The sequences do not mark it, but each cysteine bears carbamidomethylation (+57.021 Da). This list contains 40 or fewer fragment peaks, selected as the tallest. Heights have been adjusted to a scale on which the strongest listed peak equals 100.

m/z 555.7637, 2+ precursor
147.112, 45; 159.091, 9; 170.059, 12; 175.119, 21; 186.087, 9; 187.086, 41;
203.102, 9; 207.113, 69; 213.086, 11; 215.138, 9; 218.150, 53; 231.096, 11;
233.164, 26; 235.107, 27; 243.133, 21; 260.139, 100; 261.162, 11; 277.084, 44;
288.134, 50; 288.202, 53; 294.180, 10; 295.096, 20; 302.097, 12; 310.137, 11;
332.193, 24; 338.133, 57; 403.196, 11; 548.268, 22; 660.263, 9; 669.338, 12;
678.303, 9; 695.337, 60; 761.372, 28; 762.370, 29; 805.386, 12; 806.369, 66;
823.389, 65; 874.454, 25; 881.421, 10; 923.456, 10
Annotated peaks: [(147.112, "y1 +K"), (218.150, "y2 +A"), (332.193, "y3 +N"), (548.268, "y5 +SE"), (695.337, "y6 +F"), (823.389, "y7 +Q"), (288.134, "b2 +TW"), (678.303, "y6-NH3"), (805.386, "y7-H2O"), (806.369, "y7-NH3"), (403.196, "y7-H2O²⁺"), (260.139, "a2"), (186.087, "internal NA"), (207.113, "internal FS-CO"), (235.107, "internal FS"), (159.091, "imm(W)")]
Best match: TWQFSENAK, probability 0.99
Mods: none
Calculated monoisotopic mass: 1109.5142 Da
Mass error: -1.2 ppm
Source protein: Thioredoxin domain-containing protein (B9G79_03250, A0A1Z3ND27)
Taxon: Bdellovibrio bacteriovorus

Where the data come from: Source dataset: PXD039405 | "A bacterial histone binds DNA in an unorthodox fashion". Digestion of the proteins employed trypsin. Fragmentation was done with HCD.